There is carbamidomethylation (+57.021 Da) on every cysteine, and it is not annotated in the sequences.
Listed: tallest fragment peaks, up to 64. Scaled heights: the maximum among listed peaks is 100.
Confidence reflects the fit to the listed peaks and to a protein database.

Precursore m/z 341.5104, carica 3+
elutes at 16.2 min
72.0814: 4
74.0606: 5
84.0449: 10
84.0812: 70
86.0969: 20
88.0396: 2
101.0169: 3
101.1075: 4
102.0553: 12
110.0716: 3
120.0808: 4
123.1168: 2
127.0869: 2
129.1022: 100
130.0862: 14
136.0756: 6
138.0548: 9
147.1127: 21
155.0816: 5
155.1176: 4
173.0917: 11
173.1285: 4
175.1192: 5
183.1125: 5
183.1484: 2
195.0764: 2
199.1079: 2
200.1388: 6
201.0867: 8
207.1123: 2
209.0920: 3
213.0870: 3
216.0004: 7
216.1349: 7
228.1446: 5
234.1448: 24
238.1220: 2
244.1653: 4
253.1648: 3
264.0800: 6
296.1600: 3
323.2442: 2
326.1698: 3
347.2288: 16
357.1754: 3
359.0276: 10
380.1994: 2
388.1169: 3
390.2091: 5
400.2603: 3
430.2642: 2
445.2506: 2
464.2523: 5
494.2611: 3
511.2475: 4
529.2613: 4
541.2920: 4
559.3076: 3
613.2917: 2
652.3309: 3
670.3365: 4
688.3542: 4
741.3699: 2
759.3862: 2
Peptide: AKAEEM[Oxidation]LSK (firm, 99%)
Modified residues: oxidation on M6
Calculated mass: 1021.5114 Da
Error: -2.0 ppm
Protein: Growth factor receptor-bound protein 2 (GRB2, P62993)
Residues: 68-76
Species: Homo sapiens
Observed mass: 1021.509 Da
Matched peaks:
72.0814: 4 [n/a]
74.0606: 5 [y(1)++]
84.0449: 10 [imm. E-H2O]
84.0812: 70 [imm. K-NH3]
86.0969: 20 [imm. L/I]
88.0396: 2 [n/a]
101.0169: 3 [n/a]
101.1075: 4 [imm. K]
102.0553: 12 [imm. E]
110.0716: 3 [n/a]
120.0808: 4 [n/a]
123.1168: 2 [n/a]
127.0869: 2 [b(3)-H2O++]
129.1022: 100 [y(1)-H2O+]
130.0862: 14 [y(1)-NH3+]
136.0756: 6 [n/a]
138.0548: 9 [n/a]
147.1127: 21 [y(1)+]
155.0816: 5 [n/a]
155.1176: 4 [n/a]
173.0917: 11 [n/a]
173.1285: 4 [n/a]
175.1192: 5 [n/a]
183.1125: 5 [b(2)-NH3+]
183.1484: 2 [n/a]
195.0764: 2 [n/a]
199.1079: 2 [n/a]
200.1388: 6 [b(2)+]
201.0867: 8 [n/a]
207.1123: 2 [n/a]
209.0920: 3 [n/a]
213.0870: 3 [n/a]
216.0004: 7 [n/a]
216.1349: 7 [y(2)-H2O+]
228.1446: 5 [n/a]
234.1448: 24 [y(2)+]
238.1220: 2 [n/a]
244.1653: 4 [n/a]
253.1648: 3 [b(3)-H2O+]
264.0800: 6 [n/a]
296.1600: 3 [n/a]
323.2442: 2 [n/a]
326.1698: 3 [n/a]
347.2288: 16 [y(3)+]
357.1754: 3 [n/a]
359.0276: 10 [n/a]
380.1994: 2 [n/a]
388.1169: 3 [n/a]
390.2091: 5 [n/a]
400.2603: 3 [n/a]
430.2642: 2 [y(4)-CH4SO+]
445.2506: 2 [n/a]
464.2523: 5 [n/a]
494.2611: 3 [y(4)+]
511.2475: 4 [b(5)-H2O+]
529.2613: 4 [b(5)+]
541.2920: 4 [n/a]
559.3076: 3 [y(5)-CH4SO+]
613.2917: 2 [n/a]
652.3309: 3 [n/a]
670.3365: 4 [n/a]
688.3542: 4 [y(6)-CH4SO+]
741.3699: 2 [n/a]
759.3862: 2 [y(7)-CH4SO+]

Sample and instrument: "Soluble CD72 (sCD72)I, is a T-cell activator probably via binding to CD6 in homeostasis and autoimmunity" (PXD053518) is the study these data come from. Biological source: Homo sapiens. The study looks for the receptor of soluble CD72 on activated human CD4+ T cells. V5-tagged sCD72 was cross-linked to activated CD4+ T cells from healthy donors, pulled down with anti-V5 beads, and compared with a control pull-down by in-gel digestion and LC-MS/MS. Activated CD4+ T cells incubated with V5-tagged sCD72, BS3 cross-linked, lysed, anti-V5 magnetic bead immunoprecipitation, peptide elution, SDS-PAGE silver stain, in-gel trypsin digestion, LC-MS/MS on Q Exactive, Proteome Discoverer. Sample details: material: activated CD4+ T cells; clinical group: healthy; extract: anti-V5 immunoprecipitation, in-gel tryptic digest. Proteins were digested with trypsin. Fragmentation was carried out by HCD, with Q Exactive HF as the instrument.